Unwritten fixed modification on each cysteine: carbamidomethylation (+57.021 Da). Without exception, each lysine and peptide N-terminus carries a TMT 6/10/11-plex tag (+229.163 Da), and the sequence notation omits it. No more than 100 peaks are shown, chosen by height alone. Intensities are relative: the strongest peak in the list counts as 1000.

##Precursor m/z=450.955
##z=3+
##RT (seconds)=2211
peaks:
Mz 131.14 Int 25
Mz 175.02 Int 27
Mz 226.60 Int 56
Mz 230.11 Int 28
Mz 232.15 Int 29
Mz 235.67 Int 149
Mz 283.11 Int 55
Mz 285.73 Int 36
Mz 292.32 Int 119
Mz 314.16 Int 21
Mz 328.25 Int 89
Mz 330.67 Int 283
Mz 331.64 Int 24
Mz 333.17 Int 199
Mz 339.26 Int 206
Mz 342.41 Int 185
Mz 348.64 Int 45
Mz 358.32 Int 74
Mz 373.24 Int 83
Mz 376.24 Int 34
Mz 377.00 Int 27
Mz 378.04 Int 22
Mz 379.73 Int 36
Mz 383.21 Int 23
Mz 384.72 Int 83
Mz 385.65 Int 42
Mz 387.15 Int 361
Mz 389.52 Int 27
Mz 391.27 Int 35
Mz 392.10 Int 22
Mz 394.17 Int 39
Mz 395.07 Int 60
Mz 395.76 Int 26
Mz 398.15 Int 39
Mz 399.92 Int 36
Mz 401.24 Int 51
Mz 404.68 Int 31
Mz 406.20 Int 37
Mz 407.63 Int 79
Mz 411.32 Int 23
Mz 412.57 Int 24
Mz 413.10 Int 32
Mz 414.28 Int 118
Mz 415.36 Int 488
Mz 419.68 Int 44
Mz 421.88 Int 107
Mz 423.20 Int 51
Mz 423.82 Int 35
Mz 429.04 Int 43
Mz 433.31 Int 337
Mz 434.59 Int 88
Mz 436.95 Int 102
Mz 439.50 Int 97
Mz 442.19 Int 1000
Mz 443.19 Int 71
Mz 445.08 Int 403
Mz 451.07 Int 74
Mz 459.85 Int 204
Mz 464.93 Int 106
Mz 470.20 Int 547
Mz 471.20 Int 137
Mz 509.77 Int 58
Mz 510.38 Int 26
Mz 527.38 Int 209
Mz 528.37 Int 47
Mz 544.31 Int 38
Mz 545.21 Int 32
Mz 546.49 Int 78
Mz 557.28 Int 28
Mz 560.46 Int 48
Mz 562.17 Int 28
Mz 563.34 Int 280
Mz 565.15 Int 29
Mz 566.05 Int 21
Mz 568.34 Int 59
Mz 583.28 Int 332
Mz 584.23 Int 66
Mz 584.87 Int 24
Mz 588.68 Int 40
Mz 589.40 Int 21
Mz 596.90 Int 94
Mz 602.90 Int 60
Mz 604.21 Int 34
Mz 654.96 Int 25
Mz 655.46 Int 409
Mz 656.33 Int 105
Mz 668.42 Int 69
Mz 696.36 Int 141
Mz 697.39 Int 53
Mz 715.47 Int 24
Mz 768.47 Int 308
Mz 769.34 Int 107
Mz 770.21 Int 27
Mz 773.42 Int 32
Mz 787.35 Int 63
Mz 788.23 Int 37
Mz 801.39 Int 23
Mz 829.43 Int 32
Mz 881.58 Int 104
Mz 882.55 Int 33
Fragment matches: 470.20 is y4 | 655.46 is b4 | 445.08 is parent-H2O³⁺ | 583.28 is y5 | 768.47 is b5 | 527.38 is b3 | 333.17 is y3 | 235.67 is y4²⁺ | 696.36 is y6 | 471.20 is y4+i | 292.32 is y5²⁺ | 414.28 is b2 | 769.34 is b5+i | 656.33 is b4+i | 881.58 is b6 | 328.25 is b4²⁺ | 384.72 is b5²⁺ | 584.23 is y5+i | 697.39 is y6+i | 528.37 is b3+i | 348.64 is y6²⁺ | 882.55 is b6+i | 232.15 is y2 | 175.02 is y1
ID: IALQILHTGR 0.99
Modified residues: only the fixed ones; Theoretical neutral mass: 1349.8346 Da; Bond coverage: 8 of 9; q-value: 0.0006; Protein: 2,4-dienoyl-CoA reductase [(2E)-enoyl-CoA-producing] (fadH, P42593); Residues: 98-107; Species: Escherichia coli; Observed mass: 1349.843 Da; Order taken from the database: I1-A2

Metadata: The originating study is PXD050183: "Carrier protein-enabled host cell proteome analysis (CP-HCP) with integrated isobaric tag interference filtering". Sample origin: Escherichia coli. The sample was digested using trypsin. The spectra come from Orbitrap Fusion, and fragmentation was by CID. Expect fragment mass errors of up to 0.5 m/z.